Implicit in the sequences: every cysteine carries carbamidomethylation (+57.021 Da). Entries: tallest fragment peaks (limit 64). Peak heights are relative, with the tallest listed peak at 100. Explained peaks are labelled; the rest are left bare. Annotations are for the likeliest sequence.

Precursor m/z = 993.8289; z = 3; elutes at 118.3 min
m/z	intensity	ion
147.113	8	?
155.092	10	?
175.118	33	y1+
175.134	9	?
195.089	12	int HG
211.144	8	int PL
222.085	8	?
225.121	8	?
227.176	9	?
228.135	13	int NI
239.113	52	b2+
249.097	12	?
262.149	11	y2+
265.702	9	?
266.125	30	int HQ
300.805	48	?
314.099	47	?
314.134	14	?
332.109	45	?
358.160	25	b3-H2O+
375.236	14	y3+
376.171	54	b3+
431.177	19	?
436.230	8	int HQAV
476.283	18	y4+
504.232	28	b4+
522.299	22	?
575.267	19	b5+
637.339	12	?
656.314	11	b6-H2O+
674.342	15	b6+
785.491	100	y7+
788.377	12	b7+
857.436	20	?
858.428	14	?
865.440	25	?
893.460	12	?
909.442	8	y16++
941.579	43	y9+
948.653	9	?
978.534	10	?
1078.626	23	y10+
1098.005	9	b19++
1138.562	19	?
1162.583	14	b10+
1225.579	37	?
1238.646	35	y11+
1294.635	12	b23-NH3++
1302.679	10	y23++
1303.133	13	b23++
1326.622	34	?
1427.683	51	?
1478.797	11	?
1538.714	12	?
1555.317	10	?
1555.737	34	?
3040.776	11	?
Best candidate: THHQAVNFNIFEGM(ox)VCHGVPLVTISR
Match confidence: firm
Other possibilities: none close
Modified residues: oxidation on M14
Formula: C131H203N39O37S2
Monoisotopic mass: 2978.4644 Da
Backbone bonds with an ion: 15 of 25
Protein's organism: Rattus norvegicus
Precursor neutral mass: 2978.465 Da

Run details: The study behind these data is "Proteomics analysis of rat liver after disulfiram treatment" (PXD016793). Taxon: Rattus norvegicus. Digest: trypsin. Instrument: Q Exactive; fragmentation: HCD.